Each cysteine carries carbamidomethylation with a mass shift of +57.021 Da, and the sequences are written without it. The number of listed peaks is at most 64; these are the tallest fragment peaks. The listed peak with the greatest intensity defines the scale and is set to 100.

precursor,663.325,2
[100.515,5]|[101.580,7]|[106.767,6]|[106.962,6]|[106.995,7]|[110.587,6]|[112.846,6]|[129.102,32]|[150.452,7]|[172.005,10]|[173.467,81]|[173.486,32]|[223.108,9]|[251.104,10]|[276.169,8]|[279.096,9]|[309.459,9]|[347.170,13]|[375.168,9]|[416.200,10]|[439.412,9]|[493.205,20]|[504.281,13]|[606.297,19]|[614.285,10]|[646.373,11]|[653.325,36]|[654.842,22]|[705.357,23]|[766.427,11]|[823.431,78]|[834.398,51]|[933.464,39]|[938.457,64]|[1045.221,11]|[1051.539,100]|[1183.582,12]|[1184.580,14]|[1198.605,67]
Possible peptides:
1) AASYVEVLCEGK (0.99)
Mods: only the fixed ones
Chemical formula: C57H92N14O20S
Calculated monoisotopic mass: 1324.6333 Da
Intensity explained: 22%
Cleavages seen: 5 of 11
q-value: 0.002
Order not fixed by the main ion series: A1-Y4, C9-K12
What each peak is:
- 129.102: y1-H2O
- 375.168: b4-H2O
- 493.205: y4
- 606.297: y5
- 705.357: y6
- 834.398: y7
- 933.464: y8
Probable second peptide in the scan: KFLDGIYVSER [z=2] - b2 276.169, b4 504.281, y5 653.325, y7 823.431, y8 938.457, y9 1051.539, y10 1198.605

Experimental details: The sample was sourced from Schizosaccharomyces japonicus. Sample conditions: material: vegetative cells; genotype: parental strain (untagged); treatment: no bait (parental control); extract: streptavidin enrichment of biotinylated proteins. Digestion of the proteins employed trypsin. Run on Orbitrap Fusion, fragmented with HCD.